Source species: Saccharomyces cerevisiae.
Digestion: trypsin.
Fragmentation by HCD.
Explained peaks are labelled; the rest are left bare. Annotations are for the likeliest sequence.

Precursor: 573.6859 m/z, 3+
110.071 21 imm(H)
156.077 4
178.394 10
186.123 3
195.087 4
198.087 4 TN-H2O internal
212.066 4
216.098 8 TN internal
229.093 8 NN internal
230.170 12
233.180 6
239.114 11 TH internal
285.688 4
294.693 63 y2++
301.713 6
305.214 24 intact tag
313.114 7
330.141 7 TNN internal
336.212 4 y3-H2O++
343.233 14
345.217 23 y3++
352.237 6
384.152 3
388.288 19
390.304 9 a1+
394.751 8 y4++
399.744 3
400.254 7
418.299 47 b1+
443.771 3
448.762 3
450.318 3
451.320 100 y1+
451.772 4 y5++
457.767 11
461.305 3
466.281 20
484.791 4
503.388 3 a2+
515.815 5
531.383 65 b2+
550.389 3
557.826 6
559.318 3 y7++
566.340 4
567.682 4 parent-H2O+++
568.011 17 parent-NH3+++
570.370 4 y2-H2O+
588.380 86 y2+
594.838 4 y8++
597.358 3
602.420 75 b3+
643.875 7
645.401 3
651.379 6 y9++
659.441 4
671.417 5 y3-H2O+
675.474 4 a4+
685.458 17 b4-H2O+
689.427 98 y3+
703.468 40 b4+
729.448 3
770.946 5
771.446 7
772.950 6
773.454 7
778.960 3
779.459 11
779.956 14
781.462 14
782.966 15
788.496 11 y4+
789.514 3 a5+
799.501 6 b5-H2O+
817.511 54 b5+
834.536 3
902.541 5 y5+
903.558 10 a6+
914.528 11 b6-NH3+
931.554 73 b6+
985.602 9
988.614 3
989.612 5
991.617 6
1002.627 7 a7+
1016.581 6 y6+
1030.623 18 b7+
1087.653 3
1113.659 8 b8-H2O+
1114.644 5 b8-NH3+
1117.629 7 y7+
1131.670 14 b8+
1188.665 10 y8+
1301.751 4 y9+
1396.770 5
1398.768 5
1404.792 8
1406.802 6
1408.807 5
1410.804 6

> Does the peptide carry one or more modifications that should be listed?
Yes. What should be reported: a TMTpro tag on the N-terminus and a TMTpro tag on K10.

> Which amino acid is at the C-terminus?
Lysine, written K.

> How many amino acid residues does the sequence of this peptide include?
10 amino acid residues.

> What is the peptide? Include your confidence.
[TMTpro]-LIATNNVTHK[TMTpro], high

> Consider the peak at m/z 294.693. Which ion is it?
m/z 294.693: y2++, the last 2 residues (HK), charge 2+.

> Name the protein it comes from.
Uncharacterized protein YMR074C (YMR074C, Q04773), residues 79 to 88.